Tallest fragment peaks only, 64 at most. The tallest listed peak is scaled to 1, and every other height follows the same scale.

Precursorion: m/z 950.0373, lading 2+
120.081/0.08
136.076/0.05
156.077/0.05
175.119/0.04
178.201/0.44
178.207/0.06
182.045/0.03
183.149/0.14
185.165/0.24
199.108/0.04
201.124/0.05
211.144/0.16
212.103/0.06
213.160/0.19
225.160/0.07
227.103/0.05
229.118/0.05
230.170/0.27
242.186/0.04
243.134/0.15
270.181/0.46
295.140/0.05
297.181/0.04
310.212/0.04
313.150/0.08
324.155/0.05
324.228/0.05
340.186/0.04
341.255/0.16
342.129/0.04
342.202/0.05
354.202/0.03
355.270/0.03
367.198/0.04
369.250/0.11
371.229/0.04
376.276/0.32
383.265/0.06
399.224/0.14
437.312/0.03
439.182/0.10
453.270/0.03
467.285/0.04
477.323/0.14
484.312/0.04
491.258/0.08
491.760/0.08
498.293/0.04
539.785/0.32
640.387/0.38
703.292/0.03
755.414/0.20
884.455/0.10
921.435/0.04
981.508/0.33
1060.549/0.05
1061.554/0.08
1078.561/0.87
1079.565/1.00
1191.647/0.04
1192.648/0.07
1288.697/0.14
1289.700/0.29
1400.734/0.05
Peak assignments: y1+ +K(tmt) at 376.276, y2+ +T at 477.323, y3+ +Y at 640.387, y4+ +D at 755.414, y5+ +E at 884.455, y6+ +P at 981.508, y7+ +P at 1078.561, y7++ at 539.785, y8+ +L at 1191.647, y9+ +P at 1288.697, b2+ +VI at 213.160, b3+ +G at 270.181, b4+ +V at 369.250, y7-H2O+ at 1060.549, a2+ at 185.165, a3+ at 242.186, a4+ at 341.255, int. PL-CO at 183.149, int. EP-CO at 199.108, int. PL at 211.144, int. EP at 227.103, int. LE at 243.134, int. PPE at 324.155, int. LEP at 340.186, int. PED at 342.129, int. VLE at 342.202, int. IGVL at 383.265, int. GVLE at 399.224, int. PPED at 439.182, int. LEPL at 453.270, int. PPEDYT at 703.292, Y immonium at 136.076, tag ion at 230.170, y7+ isotope at 1079.565
Best match: VIGVLEPLPPEDYTK(tmt)
Confidence: high, 99%
Other contenders: n/a
Modified residues: a TMT 6/10/11-plex tag on K15; Error: -0.2 ppm; Share of listed intensity explained: 75%; Bond coverage: 12 of 14; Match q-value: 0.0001; Protein match: Elongation factor G, mitochondrial (Gfm1, Q8K0D5); Location: 552-566; Species: Mus musculus; Neutral mass: 1898.060 Da; Order not fixed by the main ion series: V1-I2, L5-E6

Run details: The sample derives from Mus musculus. The digest was prepared with trypsin. The instrument in this experiment was Orbitrap Fusion Lumos; ions were fragmented by HCD.